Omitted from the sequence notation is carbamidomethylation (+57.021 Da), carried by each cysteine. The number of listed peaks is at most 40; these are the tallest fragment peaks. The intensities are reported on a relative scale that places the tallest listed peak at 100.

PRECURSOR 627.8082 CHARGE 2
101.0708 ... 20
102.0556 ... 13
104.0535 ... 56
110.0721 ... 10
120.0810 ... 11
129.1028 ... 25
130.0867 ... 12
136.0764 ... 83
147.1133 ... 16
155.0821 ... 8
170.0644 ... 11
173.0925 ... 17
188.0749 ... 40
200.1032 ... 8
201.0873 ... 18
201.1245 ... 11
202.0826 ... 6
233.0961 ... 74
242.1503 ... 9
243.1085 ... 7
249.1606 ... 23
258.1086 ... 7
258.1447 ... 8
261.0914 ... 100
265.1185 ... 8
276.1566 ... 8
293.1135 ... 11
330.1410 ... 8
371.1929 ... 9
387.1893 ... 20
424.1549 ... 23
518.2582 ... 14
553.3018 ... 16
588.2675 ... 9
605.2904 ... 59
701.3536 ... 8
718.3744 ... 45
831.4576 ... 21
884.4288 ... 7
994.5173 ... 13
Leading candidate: MEYLISNQEK [99%]
Formula: C54H87N13O19S
Monoisotopic mass: 1253.5962 Da
Matched intensity: 79%
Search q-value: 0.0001
Measured neutral mass: 1253.602 Da
Ion assignments:
101.0708 ... 20 = imm Q
102.0556 ... 13 = imm E
104.0535 ... 56 = imm M
110.0721 ... 10 = unknown
120.0810 ... 11 = unknown
129.1028 ... 25 = y1-H2O
130.0867 ... 12 = y1-NH3
136.0764 ... 83 = imm Y
147.1133 ... 16 = y1
155.0821 ... 8 = unknown
170.0644 ... 11 = unknown
173.0925 ... 17 = unknown
188.0749 ... 40 = unknown
200.1032 ... 8 = unknown
201.0873 ... 18 = unknown
201.1245 ... 11 = internal IS
202.0826 ... 6 = internal SN
233.0961 ... 74 = a2
242.1503 ... 9 = unknown
243.1085 ... 7 = internal NQ
249.1606 ... 23 = unknown
258.1086 ... 7 = internal QE
258.1447 ... 8 = y2-H2O
261.0914 ... 100 = b2
265.1185 ... 8 = internal EY-CO
276.1566 ... 8 = y2
293.1135 ... 11 = internal EY
330.1410 ... 8 = internal SNQ
371.1929 ... 9 = unknown
387.1893 ... 20 = y3-NH3
424.1549 ... 23 = b3
518.2582 ... 14 = y4
553.3018 ... 16 = unknown
588.2675 ... 9 = y5-NH3
605.2904 ... 59 = y5
701.3536 ... 8 = y6-NH3
718.3744 ... 45 = y6
831.4576 ... 21 = y7
884.4288 ... 7 = unknown
994.5173 ... 13 = y8

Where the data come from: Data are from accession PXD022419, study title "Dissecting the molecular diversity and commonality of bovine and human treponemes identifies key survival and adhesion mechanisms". Recorded for this sample: organism: Treponema sp. T19; material: cell pellet. Proteolysis was carried out with trypsin. Spectra from Q Exactive.